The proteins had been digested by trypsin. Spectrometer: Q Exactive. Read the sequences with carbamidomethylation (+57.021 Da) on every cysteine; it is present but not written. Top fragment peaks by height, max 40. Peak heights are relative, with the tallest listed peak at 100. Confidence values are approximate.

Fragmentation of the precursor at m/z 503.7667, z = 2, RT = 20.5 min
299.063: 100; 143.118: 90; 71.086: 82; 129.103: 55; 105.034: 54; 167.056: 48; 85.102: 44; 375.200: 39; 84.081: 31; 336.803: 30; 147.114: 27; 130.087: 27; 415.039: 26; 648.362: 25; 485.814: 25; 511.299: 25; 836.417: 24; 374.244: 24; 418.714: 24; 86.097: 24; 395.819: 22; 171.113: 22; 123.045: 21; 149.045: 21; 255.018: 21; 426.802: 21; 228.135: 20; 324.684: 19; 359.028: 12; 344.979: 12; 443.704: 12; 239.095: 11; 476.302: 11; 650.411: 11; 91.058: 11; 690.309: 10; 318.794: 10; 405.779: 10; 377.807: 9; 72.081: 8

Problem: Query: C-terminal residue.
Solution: Lysine, symbol K.

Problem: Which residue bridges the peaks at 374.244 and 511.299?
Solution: The step is 137.055; histidine (H) has residue mass 137.059 and matches it.

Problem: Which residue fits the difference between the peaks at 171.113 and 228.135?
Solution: Spacing 57.022 -> glycine (G), residue mass 57.021.

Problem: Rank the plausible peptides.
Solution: {"GIGMHHAGVK": "very high"}

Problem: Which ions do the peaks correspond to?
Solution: 143.118 -> a2, 129.103 -> y1-H2O, 84.081 -> imm(K-NH3), 147.114 -> y1, 130.087 -> y1-NH3, 648.362 -> y6, 511.299 -> y5, 836.417 -> y8, 374.244 -> y4, 418.714 -> y8^2, 86.097 -> imm(L/I), 171.113 -> b2, 228.135 -> b3, 324.684 -> y6^2, 72.081 -> imm(V)

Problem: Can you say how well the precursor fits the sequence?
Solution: Calculated m/z: 503.7662; error: +1.0 ppm.

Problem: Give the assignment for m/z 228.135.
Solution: The annotation at m/z 228.135 is b3, which stands for the first 3 residues (GIG), charge 1+.